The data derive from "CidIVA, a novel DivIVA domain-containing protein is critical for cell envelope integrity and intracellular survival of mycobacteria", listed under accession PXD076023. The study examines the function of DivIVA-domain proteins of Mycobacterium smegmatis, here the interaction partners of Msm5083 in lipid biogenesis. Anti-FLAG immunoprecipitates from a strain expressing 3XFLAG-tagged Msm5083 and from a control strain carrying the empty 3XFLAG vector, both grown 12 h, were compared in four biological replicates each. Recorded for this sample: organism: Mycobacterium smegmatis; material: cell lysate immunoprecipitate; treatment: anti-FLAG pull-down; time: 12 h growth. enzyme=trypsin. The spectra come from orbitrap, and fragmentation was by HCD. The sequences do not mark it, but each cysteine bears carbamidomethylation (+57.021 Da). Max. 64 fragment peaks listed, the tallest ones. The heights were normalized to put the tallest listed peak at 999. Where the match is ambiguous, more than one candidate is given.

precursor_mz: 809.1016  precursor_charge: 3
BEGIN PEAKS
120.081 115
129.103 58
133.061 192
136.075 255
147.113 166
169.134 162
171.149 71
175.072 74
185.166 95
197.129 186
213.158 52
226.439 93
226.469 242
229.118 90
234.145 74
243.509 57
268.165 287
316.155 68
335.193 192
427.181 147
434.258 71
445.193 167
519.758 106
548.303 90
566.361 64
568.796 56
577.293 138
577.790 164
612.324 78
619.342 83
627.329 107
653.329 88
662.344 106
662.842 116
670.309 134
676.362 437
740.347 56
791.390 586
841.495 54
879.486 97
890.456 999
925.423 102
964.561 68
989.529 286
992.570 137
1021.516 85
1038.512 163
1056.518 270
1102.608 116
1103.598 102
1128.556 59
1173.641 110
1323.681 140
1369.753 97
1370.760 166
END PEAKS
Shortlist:
- LDSEPGASVSLPVALVVDGANVTSK: 0.99
Mods: none | Molecular formula: C105H177N27O38 | Theoretical neutral mass: 2424.2748 Da | Precursor mass error: +3.4 ppm | Share of listed intensity explained: 64% | Backbone bonds with an ion: 16 of 24 | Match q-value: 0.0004 | Neutral mass: 2424.283 Da
Annotation:
BEGIN PEAKS
120.081 115 ?
129.103 58 y1-18
133.061 192 ?
136.075 255 ?
147.113 166 y1
169.134 162 internal PV-28
171.149 71 ?
175.072 74 ?
185.166 95 internal LV-28
197.129 186 internal PV
213.158 52 internal LV
226.439 93 ?
226.469 242 ?
229.118 90 b2
234.145 74 y2
243.509 57 ?
268.165 287 internal PVA
316.155 68 ?
335.193 192 y3
427.181 147 b4-18
434.258 71 y4
445.193 167 b4
519.758 106 ?
548.303 90 y5
566.361 64 ?
568.796 56 ?
577.293 138 ?
577.790 164 ?
612.324 78 ?
619.342 83 y6
627.329 107 ?
653.329 88 ?
662.344 106 ?
662.842 116 ?
670.309 134 b7
676.362 437 y7
740.347 56 ?
791.390 586 y8
841.495 54 ?
879.486 97 ?
890.456 999 y9
925.423 102 b10-18
964.561 68 ?
989.529 286 y10
992.570 137 ?
1021.516 85 ?
1038.512 163 b11-18
1056.518 270 b11
1102.608 116 y11
1103.598 102 ?
1128.556 59 ?
1173.641 110 y12
1323.681 140 b14
1369.753 97 y14
1370.760 166 ?
END PEAKS